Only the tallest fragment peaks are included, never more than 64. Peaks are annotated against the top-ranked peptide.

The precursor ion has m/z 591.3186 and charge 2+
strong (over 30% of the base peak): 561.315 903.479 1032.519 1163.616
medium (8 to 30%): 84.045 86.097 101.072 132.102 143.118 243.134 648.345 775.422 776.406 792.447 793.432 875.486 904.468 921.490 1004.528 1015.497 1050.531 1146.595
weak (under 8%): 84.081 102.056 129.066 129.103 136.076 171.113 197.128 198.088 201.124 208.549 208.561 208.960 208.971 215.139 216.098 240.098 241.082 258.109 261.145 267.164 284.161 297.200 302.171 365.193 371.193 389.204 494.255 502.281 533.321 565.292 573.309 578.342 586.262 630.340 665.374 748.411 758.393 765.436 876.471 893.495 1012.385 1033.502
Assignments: 132.102 -> y1; 261.145 -> y2; 389.204 -> y3; 578.342 -> b5; 665.374 -> b6; 793.432 -> b7; 921.490 -> b8; 1050.531 -> b9; 243.134 -> y2-H2O; 371.193 -> y3-H2O; 365.193 -> b3-NH3; 561.315 -> b5-NH3; 648.345 -> b6-NH3; 775.422 -> b7-H2O; 776.406 -> b7-NH3; 903.479 -> b8-H2O; 904.468 -> b8-NH3; 1032.519 -> b9-H2O; 1033.502 -> b9-NH3; 101.072 -> a1; 765.436 -> a7; 893.495 -> a8; 197.128 -> int. PV; 198.088 -> int. SQ-H2O; 216.098 -> int. SQ; 240.098 -> int. QE-H2O; 258.109 -> int. QE; 284.161 -> int. PVS; 84.045 -> imm(E-H2O); 86.097 -> imm(L/I); 102.056 -> imm(E)
ID: QPRPVSQQEL 0.99
Mods: none
Formula: C50H84N16O17
Matched intensity: 60%
Organism: Homo sapiens
Neutral mass: 1180.623 Da

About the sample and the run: The sample material stems from Homo sapiens. Experimental condition: material: lung tumor tissue; clinical group: non-small cell lung carcinoma; extract: MHC class I immunoprecipitation (W6/32), eluted peptides. No enzymatic digestion preceded the measurement of these peptides. Spectra were acquired on orbitrap.